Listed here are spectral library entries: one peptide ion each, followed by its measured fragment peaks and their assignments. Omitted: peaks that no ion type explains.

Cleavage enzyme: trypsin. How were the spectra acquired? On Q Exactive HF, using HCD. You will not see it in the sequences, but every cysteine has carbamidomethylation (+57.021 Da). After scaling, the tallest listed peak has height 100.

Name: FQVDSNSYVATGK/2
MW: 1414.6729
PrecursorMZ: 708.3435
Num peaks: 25
101.072 5 imm. Q
120.081 100 imm. F
129.102 4 y1-H2O
136.076 10 imm. Y
147.113 4 y1
200.139 4 QV-CO internal
202.082 3 SN internal
203.066 6 DS internal
204.134 8 y2
228.134 4 QV internal
248.141 4 a2
259.108 15 b2-NH3
276.134 56 b2
305.182 9 y3
358.211 2 y4-H2O
365.147 2 NSY internal
375.204 3 b3
376.219 19 y4
404.138 2 DSNS internal
475.286 8 y5
625.802 6 y12-H2O++
725.384 3 y7
926.459 7 y9
1041.482 20 y10
1140.552 26 y11
Posterior probability: 0.99

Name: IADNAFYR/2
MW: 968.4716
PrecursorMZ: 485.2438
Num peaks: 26
112.087 6 imm. R-NH3
120.081 46 imm. F
136.076 8 imm. Y
157.134 73 a2
158.093 9 y1-NH3
159.077 3 AD-CO internal
175.119 42 y1
185.129 37 b2
186.088 4 NA internal
187.071 4 AD internal
230.077 10 DN internal
300.156 5 b3
301.114 20 ADN internal
321.155 10 y2-NH3
333.154 3 NAF internal
338.183 12 y2
372.151 4 ADNA internal
468.222 6 y3-NH3
556.289 18 y4
653.301 4 y5-NH3
670.331 53 y5
768.329 7 y6-NH3
785.357 91 y6
838.391 12 y7-H2O
839.375 10 y7-NH3
856.394 100 y7
Posterior probability: 0.99